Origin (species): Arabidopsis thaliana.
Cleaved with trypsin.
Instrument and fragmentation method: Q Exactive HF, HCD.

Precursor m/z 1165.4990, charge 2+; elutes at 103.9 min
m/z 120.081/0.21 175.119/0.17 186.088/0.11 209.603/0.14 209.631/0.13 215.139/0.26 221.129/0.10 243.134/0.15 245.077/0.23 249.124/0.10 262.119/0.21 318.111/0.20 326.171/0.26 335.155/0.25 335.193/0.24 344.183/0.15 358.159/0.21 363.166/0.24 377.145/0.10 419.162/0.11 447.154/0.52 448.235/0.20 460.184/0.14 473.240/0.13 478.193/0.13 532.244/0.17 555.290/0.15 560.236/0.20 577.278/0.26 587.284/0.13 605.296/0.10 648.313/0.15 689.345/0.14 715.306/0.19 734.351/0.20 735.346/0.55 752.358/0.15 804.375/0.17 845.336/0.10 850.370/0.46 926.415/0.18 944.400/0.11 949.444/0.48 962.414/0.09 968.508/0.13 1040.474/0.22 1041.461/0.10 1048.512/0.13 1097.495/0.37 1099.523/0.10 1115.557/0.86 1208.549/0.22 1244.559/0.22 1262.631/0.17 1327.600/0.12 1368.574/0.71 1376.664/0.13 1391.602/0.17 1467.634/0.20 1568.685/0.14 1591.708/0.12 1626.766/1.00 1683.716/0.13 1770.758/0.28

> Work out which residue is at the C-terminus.
R (arginine).

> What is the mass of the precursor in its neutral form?
It comes to 2328.983 Da, via (m/z − 1.00728) × 2.

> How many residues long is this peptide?
20 residues.

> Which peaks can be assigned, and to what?
175.119 [y1+ +R], 335.155 [y2+ +C[Carbamidomethyl]], 448.235 [y3+ +L], 577.278 [y4+ +E], 648.313 [y5+ +A], 735.346 [y6+ +S], 850.370 [y7+ +D], 949.444 [y8+ +V], 1048.512 [y9+ +V], 1208.549 [y10+ +C[Carbamidomethyl]], 1368.574 [y11+ +C[Carbamidomethyl]], 1467.634 [y12+ +V], 1568.685 [y13+ +T], 1683.716 [y14+ +D], 1770.758 [y15+ +S], 318.111 [b3+ +AMD], 447.154 [b4+ +E], 560.236 [b5+ +I], 962.414 [b9+], 845.336 [b8-H2O+], 944.400 [b9-H2O+], 419.162 [a4+], 532.244 [a5+], 358.159 [internal-DEI]

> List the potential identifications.
AMDEISDTVC[Carbamidomethyl]C[Carbamidomethyl]VVDSAELC[Carbamidomethyl]R
Confidence in the match: 90%
Other candidates: none
Likely co-fragmented peptide: FGGDTPYSIM[Oxidation]FGPDIC[Carbamidomethyl]GYSTK, charge 2, m/z 1165.01; its peaks: 262.119 [b3+], 335.193 [y3+], 377.145 [b4+], 478.193 [b5+], 715.306 [y6+], 1040.474 [y9+], 1097.495 [y10+], 1244.559 [y11+], 1391.602 [y12+], 1591.708 [y14+]